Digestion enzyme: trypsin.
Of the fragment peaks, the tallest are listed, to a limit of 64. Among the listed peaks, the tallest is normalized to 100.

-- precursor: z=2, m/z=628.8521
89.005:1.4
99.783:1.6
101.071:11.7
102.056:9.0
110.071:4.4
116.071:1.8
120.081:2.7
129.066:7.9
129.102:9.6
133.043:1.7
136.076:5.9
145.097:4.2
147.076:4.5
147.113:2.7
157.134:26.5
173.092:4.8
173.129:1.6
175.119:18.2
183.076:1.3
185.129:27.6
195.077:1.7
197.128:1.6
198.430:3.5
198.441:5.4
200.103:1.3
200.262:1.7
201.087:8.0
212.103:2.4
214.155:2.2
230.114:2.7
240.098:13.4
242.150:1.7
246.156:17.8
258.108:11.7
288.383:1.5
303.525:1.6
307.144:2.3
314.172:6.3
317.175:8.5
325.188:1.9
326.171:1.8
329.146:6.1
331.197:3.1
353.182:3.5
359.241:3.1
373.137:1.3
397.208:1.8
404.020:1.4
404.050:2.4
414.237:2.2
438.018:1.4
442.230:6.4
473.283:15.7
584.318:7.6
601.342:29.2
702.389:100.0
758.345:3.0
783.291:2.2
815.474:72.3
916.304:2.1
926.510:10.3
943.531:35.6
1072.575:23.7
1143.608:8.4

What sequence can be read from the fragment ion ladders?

Precursor (2+) at m/z 628.8521: neutral mass 1255.690 Da.

For the y series, read from the C-terminus and start from water plus a proton (19.018):
y1 175.119: +156.101 = R
y2 246.156: +71.037 = A
y3 359.241: +113.085 = L/I
y4 473.283: +114.042 = N
y5 601.342: +128.059 = Q
y6 702.389: +101.047 = T
y7 815.474: +113.085 = L/I
y8 943.531: +128.057 = Q
y9 1072.575: +129.044 = E
y10 1143.608: +71.033 = A
From the end of the y ladder to the whole peptide (MH+): 113.09 = L/I

b-ion ladder, read starting at the N-terminus, from a single proton (1.007):
b2 185.129: +184.122 = a gap consistent with A + L/I
b3 314.172: +129.043 = E
b4 442.230: +128.058 = Q

Calculated mass 1255.688 Da; matched peptide LAEQLTQNLAR. These steps cannot tell L from I.

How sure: 99%
Fragment ions: y6 702.39, y7 815.47, y8 943.53, y5 601.34, b2 185.13, a2 157.13, y9 1072.58, y1 175.12, y2 246.16, y4 473.28, EQ-H2O internal 240.10, imm Q 101.07, EQ internal 258.11, y8-NH3 926.51, imm E 102.06, y10 1143.61, AE internal 201.09, y5-NH3 584.32, b4 442.23, b3 314.17, AEQ internal 329.15, AE-CO internal 173.09, y3 359.24, TQ internal 230.11, TQ-H2O internal 212.10, a4 414.24, QL-CO internal 214.16, QL internal 242.15, AE-H2O internal 183.08